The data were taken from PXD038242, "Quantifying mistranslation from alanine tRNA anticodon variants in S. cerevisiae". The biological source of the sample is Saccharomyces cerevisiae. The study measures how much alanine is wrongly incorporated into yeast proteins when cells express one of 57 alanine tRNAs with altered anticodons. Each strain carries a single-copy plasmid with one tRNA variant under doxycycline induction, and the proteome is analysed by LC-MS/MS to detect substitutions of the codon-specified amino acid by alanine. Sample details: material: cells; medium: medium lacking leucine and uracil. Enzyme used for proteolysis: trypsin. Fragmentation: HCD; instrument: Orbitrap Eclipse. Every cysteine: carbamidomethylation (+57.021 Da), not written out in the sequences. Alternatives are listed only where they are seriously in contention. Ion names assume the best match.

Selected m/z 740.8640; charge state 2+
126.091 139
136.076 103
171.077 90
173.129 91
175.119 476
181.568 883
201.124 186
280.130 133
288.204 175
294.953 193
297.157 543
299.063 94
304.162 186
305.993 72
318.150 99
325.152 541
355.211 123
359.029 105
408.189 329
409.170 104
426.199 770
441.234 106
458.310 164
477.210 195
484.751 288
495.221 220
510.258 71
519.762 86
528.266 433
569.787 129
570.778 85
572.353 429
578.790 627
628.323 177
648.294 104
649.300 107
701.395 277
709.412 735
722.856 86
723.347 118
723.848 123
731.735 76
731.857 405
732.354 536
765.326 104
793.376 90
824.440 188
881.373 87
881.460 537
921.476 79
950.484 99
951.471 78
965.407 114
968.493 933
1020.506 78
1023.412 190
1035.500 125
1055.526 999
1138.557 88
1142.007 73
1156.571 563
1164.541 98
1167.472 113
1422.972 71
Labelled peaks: 175.12 y1 +R, 288.20 y2 +L, 458.31 y3 +K[Acetyl], 572.35 y4 +N, 709.41 y5 +H, 824.44 y6 +D, 881.46 y7 +G, 441.23 y7²⁺, 968.49 y8 +S, 484.75 y8²⁺, 1055.53 y9 +S, 528.27 y9²⁺, 1156.57 y10 +T, 578.79 y10²⁺, 628.32 y11²⁺ +V, 325.15 b3 +[Gln->pyro-Glu]-QNV, 426.20 b4 +T, 1023.41 b10, 950.48 y8-H2O, 951.47 y8-NH3, 1138.56 y10-H2O, 569.79 y10-H2O²⁺, 408.19 b4-H2O, 409.17 b4-NH3, 495.22 b5-H2O, 297.16 a3, 731.86 precursor-H2O²⁺, 732.35 precursor-NH3²⁺, 173.13 internal VT-CO, 201.12 internal VT, 126.09 imm K(ac)-NH3
Top candidate: [Gln->pyro-Glu]-QNVTSSGDHNK[Acetyl]LR
Probability correct: 0.99
Close rivals: none
Chemical formula: C60H97N21O23; Calculated mass: 1479.7066 Da; Precursor error: +4.6 ppm; Intensity explained: 72%; Bonds covered: 11 of 12; From protein: Nucleoporin NUP188 (NUP188, P52593); Position in protein: 60-72; Observed mass: 1479.713 Da; Order not fixed by the main ion series: Q1-N2